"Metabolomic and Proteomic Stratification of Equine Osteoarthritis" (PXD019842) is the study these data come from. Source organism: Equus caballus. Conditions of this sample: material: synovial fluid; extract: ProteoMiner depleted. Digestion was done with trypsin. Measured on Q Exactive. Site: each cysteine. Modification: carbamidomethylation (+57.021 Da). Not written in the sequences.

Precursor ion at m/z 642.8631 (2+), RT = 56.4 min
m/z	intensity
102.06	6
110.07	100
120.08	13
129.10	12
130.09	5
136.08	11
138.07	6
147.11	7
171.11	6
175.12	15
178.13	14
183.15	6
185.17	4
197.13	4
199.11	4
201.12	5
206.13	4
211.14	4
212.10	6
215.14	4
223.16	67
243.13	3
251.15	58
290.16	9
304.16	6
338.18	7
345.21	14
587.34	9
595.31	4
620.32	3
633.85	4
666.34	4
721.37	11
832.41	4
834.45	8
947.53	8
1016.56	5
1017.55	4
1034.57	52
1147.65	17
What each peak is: 110.07 Imm-H | 175.12 y1+ | 197.13 internal LT-H2O | 201.12 internal LS | 215.14 internal LT | 223.16 a2+ | 251.15 b2+ | 338.18 b3+ | 620.32 y5+ | 633.85 parent-H2O++ | 721.37 y6+ | 834.45 y7+ | 947.53 y8+ | 1016.56 y9-H2O+ | 1017.55 y9-NH3+ | 1034.57 y9+ | 1147.65 y10+
Leading candidate: HLSLLTIMSNR (firm, 99%)
Mods: none
Precursor error: +7.5 ppm
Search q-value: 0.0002
Protein's organism: Equus caballus
Precursor neutral mass: 1283.712 Da
Residues the ladder does not order: I7-N10